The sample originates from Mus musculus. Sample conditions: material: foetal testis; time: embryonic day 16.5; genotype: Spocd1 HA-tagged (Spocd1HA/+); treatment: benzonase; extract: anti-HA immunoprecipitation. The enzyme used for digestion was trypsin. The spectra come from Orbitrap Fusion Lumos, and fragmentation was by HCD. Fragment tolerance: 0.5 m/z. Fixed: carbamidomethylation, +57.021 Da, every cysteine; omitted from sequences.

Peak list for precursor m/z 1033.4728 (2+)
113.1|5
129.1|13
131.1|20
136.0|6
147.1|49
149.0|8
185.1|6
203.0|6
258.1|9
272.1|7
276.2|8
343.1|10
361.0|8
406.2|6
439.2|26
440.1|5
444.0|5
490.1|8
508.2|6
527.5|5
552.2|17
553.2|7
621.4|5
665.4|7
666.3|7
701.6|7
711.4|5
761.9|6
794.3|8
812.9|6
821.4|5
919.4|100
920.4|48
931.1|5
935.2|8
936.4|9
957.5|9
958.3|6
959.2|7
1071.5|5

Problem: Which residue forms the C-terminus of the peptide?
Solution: K, lysine.

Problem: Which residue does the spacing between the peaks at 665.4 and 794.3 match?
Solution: The step is 128.9; glutamate (E) has residue mass 129.0 and matches it.

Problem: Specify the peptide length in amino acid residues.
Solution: It contains 17 residues.

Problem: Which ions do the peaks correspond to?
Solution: y1 +K at 147.1, y2 +E at 276.2, y3 +Y at 439.2, y4 +L at 552.2, y5 +L at 665.4, y6 +E at 794.3, y7 +Y at 957.5, b2 +DS at 203.0, b4 +SA at 361.0, b5 +M[Oxidation] at 508.2, y1-H2O at 129.1, y2-H2O at 258.1, b2-H2O at 185.1, b3-H2O at 272.1, b4-H2O at 343.1, b5-H2O at 490.1, imm Y at 136.0, y3 isotope at 440.1, y4 isotope at 553.2, y7 isotope at 958.3

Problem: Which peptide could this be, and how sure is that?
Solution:
- DSSAM[Oxidation]CQSLLYELLYEK: confident, 99%